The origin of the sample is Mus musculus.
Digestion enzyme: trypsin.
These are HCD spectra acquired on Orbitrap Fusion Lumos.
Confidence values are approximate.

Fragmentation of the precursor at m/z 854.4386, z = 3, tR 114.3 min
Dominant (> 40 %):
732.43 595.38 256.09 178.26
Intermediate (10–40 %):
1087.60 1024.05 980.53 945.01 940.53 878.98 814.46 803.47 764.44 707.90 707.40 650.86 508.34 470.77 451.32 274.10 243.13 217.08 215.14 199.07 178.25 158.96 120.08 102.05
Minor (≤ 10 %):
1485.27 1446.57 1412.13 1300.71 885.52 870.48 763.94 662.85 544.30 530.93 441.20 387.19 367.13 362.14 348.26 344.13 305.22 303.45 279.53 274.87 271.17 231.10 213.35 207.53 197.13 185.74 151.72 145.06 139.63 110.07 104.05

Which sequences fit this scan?
GSELESAMETLINVFHAHSGK(+304.21) (confident, 99%)

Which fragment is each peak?
451.32  y1
508.34  y2
595.38  y3
732.43  y4
803.47  y5
940.53  y6
470.77  y6(2+)
1087.60  y7
544.30  y7(2+)
1300.71  y9
650.86  y9(2+)
707.40  y10(2+)
763.94  y11(2+)
814.46  y12(2+)
878.98  y13(2+)
145.06  b2
274.10  b3
387.19  b4
256.09  b3-H2O
197.13  internal TL-H2O
199.07  internal SE-H2O
215.14  internal TL
217.08  internal SE
231.10  internal ET
243.13  internal EL
344.13  internal MET-H2O
362.14  internal MET
102.05  immonium E
104.05  immonium M
110.07  immonium H
120.08  immonium F
305.22  cleaved tag
707.90  y10(2+) iso1
764.44  y11(2+) iso1

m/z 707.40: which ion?
At m/z 707.40 the ion is y10(2+), which denotes the last 10 residues (INVFHAHSGK), charge 2+.